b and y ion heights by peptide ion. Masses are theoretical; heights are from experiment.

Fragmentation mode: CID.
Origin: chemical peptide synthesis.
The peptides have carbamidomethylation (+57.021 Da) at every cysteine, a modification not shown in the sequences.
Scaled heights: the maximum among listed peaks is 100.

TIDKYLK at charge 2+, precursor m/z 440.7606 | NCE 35
peak 147.113 9.0 y_1
peak 215.139 16.0 b_2
peak 260.197 3.0 y_2
peak 276.181 3.0 y_4++
peak 311.166 1.0 b_5++
peak 330.166 7.0 b_3
peak 333.695 2.0 y_5++
peak 367.708 2.0 b_6++
peak 390.237 10.0 y_6++
peak 423.260 17.0 y_3
peak 458.261 2.0 b_4
peak 551.355 13.0 y_4
peak 621.324 5.0 b_5
peak 666.382 100.0 y_5
peak 734.408 13.0 b_6
peak 779.466 3.0 y_6

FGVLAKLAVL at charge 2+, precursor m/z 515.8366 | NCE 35
peak 205.097 9.0 b_2
peak 231.170 16.0 y_2
peak 302.207 2.0 y_3
peak 304.166 39.0 b_3
peak 400.755 8.0 b_8++
peak 413.792 21.0 y_8++
peak 415.292 13.0 y_4
peak 417.250 29.0 b_4
peak 442.302 6.0 y_9++
peak 450.289 66.0 b_9++
peak 488.287 50.0 b_5
peak 543.386 21.0 y_5
peak 614.424 59.0 y_6
peak 616.382 11.0 b_6
peak 727.508 55.0 y_7
peak 729.466 8.0 b_7
peak 800.503 57.0 b_8
peak 826.576 13.0 y_8
peak 883.598 4.0 y_9
peak 899.571 100.0 b_9

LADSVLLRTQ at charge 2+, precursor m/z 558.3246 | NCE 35
peak 185.128 3.0 b_2
peak 248.124 20.0 y_2
peak 300.155 9.0 b_3
peak 387.187 7.0 b_4
peak 404.225 59.0 y_3
peak 434.766 1.0 b_8++
peak 466.264 4.0 y_8++
peak 485.290 3.0 b_9++
peak 486.256 36.0 b_5
peak 501.783 1.0 y_9++
peak 517.309 59.0 y_4
peak 599.340 27.0 b_6
peak 630.393 100.0 y_5
peak 712.424 27.0 b_7
peak 729.462 12.0 y_6
peak 816.494 7.0 y_7
peak 868.525 53.0 b_8
peak 931.521 17.0 y_8
peak 969.573 17.0 b_9

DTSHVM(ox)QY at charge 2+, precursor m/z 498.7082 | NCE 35
peak 182.081 39.2 y_1
peak 217.082 7.8 b_2
peak 310.140 33.3 y_2
peak 344.142 5.9 b_6++
peak 390.671 3.9 y_6++
peak 408.171 41.2 b_7++
peak 441.173 15.7 b_4
peak 457.175 13.7 y_3
peak 540.241 19.6 b_5
peak 556.244 3.9 y_4
peak 687.277 82.4 b_6
peak 780.334 13.7 y_6
peak 815.335 100.0 b_7

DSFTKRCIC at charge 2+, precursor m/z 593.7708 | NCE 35
peak 179.048 5.0 y_1
peak 203.066 2.0 b_2
peak 292.133 2.0 y_2
peak 304.636 2.0 y_4++
peak 350.135 2.0 b_3
peak 368.683 2.0 y_5++
peak 419.207 12.0 y_6++
peak 448.208 3.0 b_7++
peak 451.182 5.0 b_4
peak 452.163 3.0 y_3
peak 492.741 25.0 y_7++
peak 504.750 22.0 b_8++
peak 536.257 100.0 y_8++
peak 579.277 2.0 b_5
peak 608.264 20.0 y_4
peak 735.378 5.0 b_6
peak 736.359 19.0 y_5
peak 837.407 20.0 y_6
peak 895.409 3.0 b_7
peak 984.475 3.0 y_7
peak 1008.493 14.0 b_8

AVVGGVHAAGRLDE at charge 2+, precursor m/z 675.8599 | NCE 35
peak 270.181 2.7 b_3
peak 310.679 6.8 b_7++
peak 327.203 1.4 b_4
peak 346.198 1.4 b_8++
peak 366.188 1.4 y_7++
peak 381.716 8.1 b_9++
peak 384.224 13.5 b_5
peak 410.227 1.4 b_10++
peak 434.717 23.0 y_8++
peak 483.293 8.1 b_6
peak 484.251 6.8 y_9++
peak 488.278 16.2 b_11++
peak 512.762 10.8 y_10++
peak 532.273 6.8 y_4
peak 541.273 40.6 y_11++
peak 544.820 21.6 b_12++
peak 589.294 23.0 y_5
peak 590.807 100.0 y_12++
peak 602.333 90.5 b_13++
peak 620.352 32.4 b_7
peak 640.341 18.9 y_13++
peak 660.331 41.9 y_6
peak 691.389 16.2 b_8
peak 731.368 47.3 y_7
peak 762.426 12.2 b_9
peak 819.447 2.7 b_10
peak 868.427 74.3 y_8
peak 967.496 6.8 y_9
peak 975.548 2.7 b_11
peak 1024.517 10.8 y_10
peak 1081.538 23.0 y_11
peak 1088.632 2.7 b_12
peak 1180.607 9.5 y_12

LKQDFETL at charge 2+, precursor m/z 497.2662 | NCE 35
peak 233.150 52.0 y_2
peak 242.186 20.0 b_2
peak 243.140 8.0 b_4++
peak 316.674 12.0 b_5++
peak 362.192 24.0 y_3
peak 370.245 16.0 b_3
peak 381.195 8.0 b_6++
peak 431.719 100.0 b_7++
peak 440.724 24.0 y_7++
peak 485.272 28.0 b_4
peak 509.261 4.0 y_4
peak 632.340 40.0 b_5
peak 752.346 32.0 y_6
peak 761.383 76.0 b_6
peak 862.430 92.0 b_7
peak 880.441 8.0 y_7

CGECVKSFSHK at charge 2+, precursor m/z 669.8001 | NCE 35
peak 218.059 3.8 b_2
peak 347.102 23.1 b_3
peak 371.204 7.7 y_3
peak 496.753 11.5 y_8++
peak 507.133 11.5 b_4
peak 518.272 11.5 y_4
peak 561.274 15.4 y_9++
peak 589.785 30.8 y_10++
peak 596.747 57.7 b_10++
peak 605.304 100.0 y_5
peak 606.201 69.2 b_5
peak 733.399 26.9 y_6
peak 734.296 11.5 b_6
peak 821.328 7.7 b_7
peak 832.468 15.4 y_7
peak 968.396 11.5 b_8
peak 992.498 19.2 y_8
peak 1055.428 19.2 b_9
peak 1121.541 3.8 y_9
peak 1192.487 26.9 b_10

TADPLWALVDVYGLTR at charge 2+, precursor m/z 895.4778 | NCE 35
peak 276.167 4.0 y_2
peak 288.119 2.0 b_3
peak 385.172 1.0 b_4
peak 389.251 5.0 y_3
peak 446.272 27.0 y_4
peak 498.256 11.0 b_5
peak 553.814 1.0 y_10++
peak 609.336 36.0 y_5
peak 646.854 1.0 y_11++
peak 684.335 47.0 b_6
peak 708.404 18.0 y_6
peak 751.922 51.0 y_13++
peak 755.372 34.0 b_7
peak 809.435 15.0 y_14++
peak 823.431 73.0 y_7
peak 868.456 39.0 b_8
peak 922.499 61.0 y_8
peak 967.525 33.0 b_9
peak 1035.583 61.0 y_9
peak 1082.552 10.0 b_10
peak 1106.620 100.0 y_10
peak 1181.620 19.0 b_11
peak 1292.700 35.0 y_11
peak 1344.683 16.0 b_12
peak 1401.705 5.0 b_13
peak 1405.784 2.0 y_12
peak 1502.837 9.0 y_13
peak 1514.789 8.0 b_14
peak 1615.837 3.0 b_15
peak 1617.864 2.0 y_14

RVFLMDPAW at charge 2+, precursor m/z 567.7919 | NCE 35
peak 205.097 41.0 y_1
peak 256.177 4.0 b_2
peak 276.134 5.0 y_2
peak 373.187 51.0 y_3
peak 403.245 5.0 b_3
peak 430.228 7.0 b_7++
peak 465.747 10.0 b_8++
peak 488.214 73.0 y_4
peak 516.329 8.0 b_4
peak 619.254 7.0 y_5
peak 647.370 68.0 b_5
peak 732.339 5.0 y_6
peak 762.397 57.0 b_6
peak 859.449 5.0 b_7
peak 879.407 2.0 y_7
peak 930.487 100.0 b_8

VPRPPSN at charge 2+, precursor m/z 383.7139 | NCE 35
peak 133.061 5.0 y_1
peak 197.128 3.0 b_2
peak 317.146 5.0 y_3
peak 334.180 100.0 y_6++
peak 353.230 8.0 b_3
peak 414.198 7.0 y_4
peak 570.299 13.0 y_5
peak 634.367 8.0 b_6
peak 667.352 19.0 y_6

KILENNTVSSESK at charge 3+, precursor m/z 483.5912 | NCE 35
peak 234.145 10.0 y_2
peak 242.186 1.0 b_2
peak 269.129 3.0 y_5++
peak 318.664 6.0 y_6++
peak 355.270 3.0 b_3
peak 356.703 3.0 b_6++
peak 363.187 1.0 y_3
peak 369.187 2.0 y_7++
peak 407.227 54.0 b_7++
peak 426.209 2.0 y_8++
peak 450.219 6.0 y_4
peak 456.761 45.0 b_8++
peak 500.277 3.0 b_9++
peak 537.251 100.0 y_5
peak 547.752 2.0 y_10++
peak 598.356 1.0 b_5
peak 604.294 1.0 y_11++
peak 608.314 2.0 b_11++
peak 636.320 29.0 y_6
peak 651.830 16.0 b_12++
peak 660.836 2.0 y_12++
peak 712.399 5.0 b_6
peak 737.368 2.0 y_7
peak 813.446 8.0 b_7